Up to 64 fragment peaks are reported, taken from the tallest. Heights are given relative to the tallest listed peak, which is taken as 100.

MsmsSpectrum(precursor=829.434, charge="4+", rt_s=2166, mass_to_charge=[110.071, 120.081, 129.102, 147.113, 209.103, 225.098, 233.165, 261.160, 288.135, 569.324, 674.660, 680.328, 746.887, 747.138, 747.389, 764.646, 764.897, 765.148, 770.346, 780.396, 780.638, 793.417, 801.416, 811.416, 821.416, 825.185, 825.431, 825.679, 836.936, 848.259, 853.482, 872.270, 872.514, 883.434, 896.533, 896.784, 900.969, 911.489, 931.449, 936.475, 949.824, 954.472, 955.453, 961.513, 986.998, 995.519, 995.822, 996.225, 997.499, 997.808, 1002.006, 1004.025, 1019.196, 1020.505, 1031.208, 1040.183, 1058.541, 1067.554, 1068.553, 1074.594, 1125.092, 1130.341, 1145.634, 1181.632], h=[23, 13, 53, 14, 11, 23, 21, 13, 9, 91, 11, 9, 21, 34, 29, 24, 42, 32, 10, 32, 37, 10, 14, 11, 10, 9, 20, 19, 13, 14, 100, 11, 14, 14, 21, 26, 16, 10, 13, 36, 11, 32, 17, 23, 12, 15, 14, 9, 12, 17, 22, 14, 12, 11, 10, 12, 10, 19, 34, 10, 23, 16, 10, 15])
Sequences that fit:
- SHGSFAVIAHVHPDGDAIGSTLALGEALKQMGK, 60%
- anything else, 40%
Precursor neutral mass: 3313.707 Da
Matched peaks:
- 110.071: imm H
- 120.081: imm F
- 129.102: y1-H2O
- 147.113: y1
- 225.098: b2
- 961.513: y9
- 1074.594: y10
- 1145.634: y11

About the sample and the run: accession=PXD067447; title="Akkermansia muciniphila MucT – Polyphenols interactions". The sample was obtained from Akkermansia muciniphila ATCC BAA-835. Conditions of this sample: strain: MucT (ATCC BAA-835); material: cells; medium: basal medium; treatment: vehicle control; time: 21 h. Proteins were cut into peptides with trypsin. Instrument and fragmentation method: Orbitrap Exploris 480, HCD.